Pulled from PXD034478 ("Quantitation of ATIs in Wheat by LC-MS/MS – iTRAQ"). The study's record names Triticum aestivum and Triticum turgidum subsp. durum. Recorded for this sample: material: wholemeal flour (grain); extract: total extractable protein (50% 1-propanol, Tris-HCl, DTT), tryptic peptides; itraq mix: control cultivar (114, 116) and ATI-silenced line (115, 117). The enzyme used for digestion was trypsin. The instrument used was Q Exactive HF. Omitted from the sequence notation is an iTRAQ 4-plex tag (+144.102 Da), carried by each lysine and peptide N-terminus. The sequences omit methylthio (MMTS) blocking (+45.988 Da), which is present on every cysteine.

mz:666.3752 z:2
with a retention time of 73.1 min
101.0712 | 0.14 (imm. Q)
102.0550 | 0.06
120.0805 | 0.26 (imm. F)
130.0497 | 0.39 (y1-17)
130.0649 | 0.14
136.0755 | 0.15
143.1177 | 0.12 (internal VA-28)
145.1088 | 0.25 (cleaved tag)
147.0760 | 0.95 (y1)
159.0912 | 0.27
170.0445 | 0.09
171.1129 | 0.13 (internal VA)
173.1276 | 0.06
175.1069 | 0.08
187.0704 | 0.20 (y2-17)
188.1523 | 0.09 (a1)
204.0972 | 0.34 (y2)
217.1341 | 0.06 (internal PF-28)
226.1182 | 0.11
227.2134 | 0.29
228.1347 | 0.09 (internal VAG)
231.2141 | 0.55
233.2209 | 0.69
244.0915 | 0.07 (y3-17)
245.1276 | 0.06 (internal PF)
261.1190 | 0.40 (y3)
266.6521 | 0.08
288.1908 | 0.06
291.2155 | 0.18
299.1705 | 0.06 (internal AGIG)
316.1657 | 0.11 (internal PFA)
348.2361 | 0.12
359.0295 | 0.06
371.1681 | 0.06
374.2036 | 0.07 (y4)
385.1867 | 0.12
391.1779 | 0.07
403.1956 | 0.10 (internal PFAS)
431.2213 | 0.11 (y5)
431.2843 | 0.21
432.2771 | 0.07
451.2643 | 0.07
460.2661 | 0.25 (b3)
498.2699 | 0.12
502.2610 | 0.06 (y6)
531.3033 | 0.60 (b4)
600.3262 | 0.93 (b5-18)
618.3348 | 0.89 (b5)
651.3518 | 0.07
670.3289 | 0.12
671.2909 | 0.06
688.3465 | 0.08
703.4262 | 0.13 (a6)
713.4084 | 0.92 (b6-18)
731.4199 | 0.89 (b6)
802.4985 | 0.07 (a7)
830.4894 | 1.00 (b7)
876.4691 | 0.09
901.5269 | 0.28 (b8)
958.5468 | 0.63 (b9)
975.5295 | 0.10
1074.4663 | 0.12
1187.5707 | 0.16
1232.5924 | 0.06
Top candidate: APFASIVAGIGGQ, 99%
Elemental formula: C58[13C]3H98N15[15N]O17
Monoisotopic mass: 1330.7367 Da
Precursor mass error: -0.6 ppm
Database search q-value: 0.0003
Order not shown by the fragments: A1-F3